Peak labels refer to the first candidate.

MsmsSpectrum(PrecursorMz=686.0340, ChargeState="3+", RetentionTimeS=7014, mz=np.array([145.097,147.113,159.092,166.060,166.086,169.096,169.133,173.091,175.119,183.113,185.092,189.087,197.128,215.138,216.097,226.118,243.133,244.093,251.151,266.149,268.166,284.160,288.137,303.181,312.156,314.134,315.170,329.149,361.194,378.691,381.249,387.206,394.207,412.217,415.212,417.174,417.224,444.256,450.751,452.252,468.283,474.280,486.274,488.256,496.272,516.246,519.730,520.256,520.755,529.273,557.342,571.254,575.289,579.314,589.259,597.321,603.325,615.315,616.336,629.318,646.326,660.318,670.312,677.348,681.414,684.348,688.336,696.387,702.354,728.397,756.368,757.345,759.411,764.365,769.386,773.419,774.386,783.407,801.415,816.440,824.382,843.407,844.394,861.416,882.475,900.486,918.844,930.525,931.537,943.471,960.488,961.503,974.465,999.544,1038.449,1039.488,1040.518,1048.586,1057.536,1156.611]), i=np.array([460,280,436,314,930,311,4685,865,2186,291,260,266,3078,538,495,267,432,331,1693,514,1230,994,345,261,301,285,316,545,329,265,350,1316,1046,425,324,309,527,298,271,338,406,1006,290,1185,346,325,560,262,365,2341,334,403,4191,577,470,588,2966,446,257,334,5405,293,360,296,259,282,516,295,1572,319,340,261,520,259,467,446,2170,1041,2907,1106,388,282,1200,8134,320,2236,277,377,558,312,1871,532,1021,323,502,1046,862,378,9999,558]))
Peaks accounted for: 145.097 [a2], 169.133 [int(VP-CO)], 173.091 [b2], 175.119 [y1], 197.128 [int(VP)], 215.138 [int(IE-CO)], 216.097 [int(SQ)], 243.133 [int(IE)], 266.149 [int(PVS-H2O)], 268.166 [b3-H2O], 284.160 [int(PVS)], 288.137 [int(C[Propionamide]L)], 303.181 [y2], 378.691 [y7-H2O²⁺], 387.206 [int(C[Propionamide]LV)], 412.217 [int(PVSQ)], 415.212 [b4], 417.224 [y3], 486.274 [int(C[Propionamide]LVV)], 488.256 [y4], 516.246 [int(EC[Propionamide]LV)], 520.755 [y10-NH3²⁺], 529.273 [y10²⁺], 571.254 [b5-H2O], 575.289 [y5], 589.259 [b5], 646.326 [y6], 684.348 [b6-H2O], 702.354 [b6], 756.368 [y7-H2O], 773.419 [a7], 774.386 [y7], 783.407 [b7-H2O], 801.415 [b7], 843.407 [y8-H2O], 844.394 [y8-NH3], 861.416 [y8], 882.475 [b8-H2O], 900.486 [b8], 943.471 [y9-NH3], 960.488 [y9], 999.544 [b9], 1040.518 [y10-NH3], 1057.536 [y10], 1156.611 [y11]
Best candidate: TAIEC[Propionamide]LVVVPVSQASANQR (90%)
Mass error: +0.9 ppm
Explained intensity: 71%
Source protein: Probable ATP-dependent RNA helicase DHX35 (Dhx35, A2ACQ1)
Species: Mus musculus
Order taken from the database: T1-A2, I3-E4

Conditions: The sample comes from Mus musculus. The sample: strain: Pkd1 flox/flox; Pax8rtTA; TetOCre; material: primary kidney cell culture; extract: anti-Anks3 immunoprecipitate, 75 kDa gel band. Enzymatic digestion was performed using trypsin. Instrument | Q Exactive Plus.